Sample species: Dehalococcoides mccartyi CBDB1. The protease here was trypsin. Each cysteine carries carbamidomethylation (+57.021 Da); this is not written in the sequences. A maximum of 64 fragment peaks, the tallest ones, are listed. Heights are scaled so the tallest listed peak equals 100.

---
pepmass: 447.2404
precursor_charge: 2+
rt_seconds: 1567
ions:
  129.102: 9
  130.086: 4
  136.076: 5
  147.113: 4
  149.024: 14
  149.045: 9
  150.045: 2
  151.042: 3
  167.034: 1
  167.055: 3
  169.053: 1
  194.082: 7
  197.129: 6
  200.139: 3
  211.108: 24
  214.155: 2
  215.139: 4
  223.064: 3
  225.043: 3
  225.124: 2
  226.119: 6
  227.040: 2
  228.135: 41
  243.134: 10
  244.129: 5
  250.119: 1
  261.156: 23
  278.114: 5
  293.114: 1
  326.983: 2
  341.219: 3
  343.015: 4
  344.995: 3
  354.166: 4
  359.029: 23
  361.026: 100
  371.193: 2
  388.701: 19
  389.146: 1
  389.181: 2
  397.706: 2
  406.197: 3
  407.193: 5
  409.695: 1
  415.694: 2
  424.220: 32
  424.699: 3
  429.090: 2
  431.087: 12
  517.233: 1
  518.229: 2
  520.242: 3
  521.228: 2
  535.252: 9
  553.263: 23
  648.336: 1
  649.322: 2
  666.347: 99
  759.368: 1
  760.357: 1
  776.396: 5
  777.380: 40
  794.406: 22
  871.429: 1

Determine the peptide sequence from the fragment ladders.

The neutral mass calculated from the precursor m/z 447.2404 and charge 2+ is 892.466 Da.

y-ion series, C-terminus onward, starting at 19.018 (water plus a proton):
y1 147.113: +128.095 = K
y2 261.156: +114.043 = N
y3 424.220: +163.064 = Y
y4 553.263: +129.043 = E
y5 666.347: +113.084 = L/I
y6 794.406: +128.059 = Q
Subtract the last y ion from the whole peptide (MH+): 99.07 = V

b ladder as read from the N-terminus, with a proton (1.007) as the base:
b2 228.135: +227.128 = a gap that could be A + R, or L/I + N, or Q + V
b3 341.219: +113.084 = L/I

VQLEYNK matches; calculated mass 892.465 Da. The ladders do not distinguish L from I.

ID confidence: high
Interpreted peaks: 129.102 is y1-H2O | 130.086 is y1-NH3 | 136.076 is imm. Y | 147.113 is y1 | 200.139 is a2 | 211.108 is b2-NH3 | 215.139 is internal-LE-CO | 225.124 is internal-LE-H2O | 228.135 is b2 | 243.134 is internal-LE | 244.129 is y2-NH3 | 250.119 is internal-YN-CO | 261.156 is y2 | 278.114 is internal-YN | 293.114 is internal-EY | 341.219 is b3 | 371.193 is internal-QLE | 388.701 is y6-H2O^2 | 397.706 is y6^2 | 406.197 is internal-LEY | 407.193 is y3-NH3 | 424.220 is y3 | 520.242 is internal-LEYN | 535.252 is y4-H2O | 553.263 is y4 | 648.336 is y5-H2O | 649.322 is y5-NH3 | 666.347 is y5 | 776.396 is y6-H2O | 777.380 is y6-NH3 | 794.406 is y6